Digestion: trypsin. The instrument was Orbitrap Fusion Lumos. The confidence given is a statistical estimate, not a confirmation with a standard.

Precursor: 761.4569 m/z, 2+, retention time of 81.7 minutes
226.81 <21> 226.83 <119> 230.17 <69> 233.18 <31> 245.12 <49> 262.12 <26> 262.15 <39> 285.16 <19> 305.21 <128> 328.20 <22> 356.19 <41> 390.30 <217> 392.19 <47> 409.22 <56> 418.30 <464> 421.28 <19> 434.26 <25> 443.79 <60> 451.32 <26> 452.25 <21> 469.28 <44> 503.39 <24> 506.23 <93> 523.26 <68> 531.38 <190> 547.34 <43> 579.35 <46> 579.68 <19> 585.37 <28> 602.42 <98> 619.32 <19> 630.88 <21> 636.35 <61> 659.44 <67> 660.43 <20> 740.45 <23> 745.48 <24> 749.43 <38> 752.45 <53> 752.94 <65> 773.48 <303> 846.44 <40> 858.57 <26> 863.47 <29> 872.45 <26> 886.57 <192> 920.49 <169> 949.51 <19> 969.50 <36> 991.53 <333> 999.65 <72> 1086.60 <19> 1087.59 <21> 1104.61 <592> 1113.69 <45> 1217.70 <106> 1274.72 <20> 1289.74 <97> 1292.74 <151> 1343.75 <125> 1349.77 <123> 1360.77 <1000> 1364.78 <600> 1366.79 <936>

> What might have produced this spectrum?
[+304.2071]-IIAGNIINFSR (confidence 0.99)

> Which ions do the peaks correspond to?
262.15 -> y2+; 409.22 -> y3+; 523.26 -> y4+; 636.35 -> y5+; 749.43 -> y6+; 863.47 -> y7+; 920.49 -> y8+; 991.53 -> y9+; 1104.61 -> y10+; 418.30 -> b1+; 531.38 -> b2+; 602.42 -> b3+; 659.44 -> b4+; 773.48 -> b5+; 886.57 -> b6+; 999.65 -> b7+; 1113.69 -> b8+; 245.12 -> y2-NH3+; 392.19 -> y3-NH3+; 506.23 -> y4-NH3+; 619.32 -> y5-NH3+; 846.44 -> y7-NH3+; 1086.60 -> y10-H2O+; 1087.59 -> y10-NH3+; 390.30 -> a1+; 503.39 -> a2+; 745.48 -> a5+; 858.57 -> a6+; 752.45 -> p-H2O++; 752.94 -> p-NH3++; 262.12 -> NF internal; 285.16 -> GNI internal; 356.19 -> IAGN internal; 305.21 -> tag ion

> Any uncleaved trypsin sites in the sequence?
Zero missed sites.

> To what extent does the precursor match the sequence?
The deviation from the calculated m/z of 761.4573 is -0.5 ppm.

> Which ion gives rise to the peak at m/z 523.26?
For m/z 523.26, the assignment is y4+: the last 4 residues (NFSR), charge 1+.